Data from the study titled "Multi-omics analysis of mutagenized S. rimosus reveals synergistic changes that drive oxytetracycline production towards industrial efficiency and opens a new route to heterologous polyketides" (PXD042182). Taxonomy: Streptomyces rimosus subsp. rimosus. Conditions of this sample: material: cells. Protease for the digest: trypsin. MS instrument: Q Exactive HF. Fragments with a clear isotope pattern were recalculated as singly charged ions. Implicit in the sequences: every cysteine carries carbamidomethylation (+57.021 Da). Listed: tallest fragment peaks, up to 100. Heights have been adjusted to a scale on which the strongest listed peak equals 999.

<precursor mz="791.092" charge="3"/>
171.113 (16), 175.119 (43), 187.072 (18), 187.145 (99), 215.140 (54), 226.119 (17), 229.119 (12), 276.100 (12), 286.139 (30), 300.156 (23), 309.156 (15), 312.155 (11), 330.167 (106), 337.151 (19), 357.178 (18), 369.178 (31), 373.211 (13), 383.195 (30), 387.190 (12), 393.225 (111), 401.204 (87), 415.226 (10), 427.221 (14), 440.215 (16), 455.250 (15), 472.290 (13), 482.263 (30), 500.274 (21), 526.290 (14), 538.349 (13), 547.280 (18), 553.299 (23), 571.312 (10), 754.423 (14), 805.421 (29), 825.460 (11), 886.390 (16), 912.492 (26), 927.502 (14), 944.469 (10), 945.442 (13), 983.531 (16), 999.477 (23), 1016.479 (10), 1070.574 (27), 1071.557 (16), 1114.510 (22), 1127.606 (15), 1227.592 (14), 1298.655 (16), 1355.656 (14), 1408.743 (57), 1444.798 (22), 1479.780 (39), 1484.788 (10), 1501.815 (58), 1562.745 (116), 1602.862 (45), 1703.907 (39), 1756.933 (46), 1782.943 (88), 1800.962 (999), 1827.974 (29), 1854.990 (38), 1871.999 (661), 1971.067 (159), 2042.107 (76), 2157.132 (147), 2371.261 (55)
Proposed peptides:
1) TLDAVAPTTGPTATIRPSLDAFR 99%
Backbone bonds with an ion: 12 of 22; Organism: Streptomyces rimosus; Residues whose order the peaks leave open: T1-L2, P11-R16, P17-D20, A21-F22
Annotation:
mz,ion
1800.962,y17
1871.999,y18
1971.067,y19
2157.132,y21
393.225,y3
330.167,b3
187.145,a2
1782.943,y17-H2O
401.204,b4
2042.107,y20
1501.815,y14
2371.261,precursor
215.140,b2
1602.862,y15
175.119,y1
1703.907,y16
1854.990,y18-NH3
286.139,internal DAV
383.195,b4-H2O
482.263,b5-H2O
805.421,y7
553.299,b6-H2O
300.156,internal LDA
1444.798,y13
500.274,b5
357.178,internal DAVA
187.072,internal DA
171.113,internal AV
927.502,y18-H2O^2
373.211,a4
229.119,internal LD
387.190,internal SLDA
312.155,b3-H2O
1484.788,y14-NH3
571.312,b6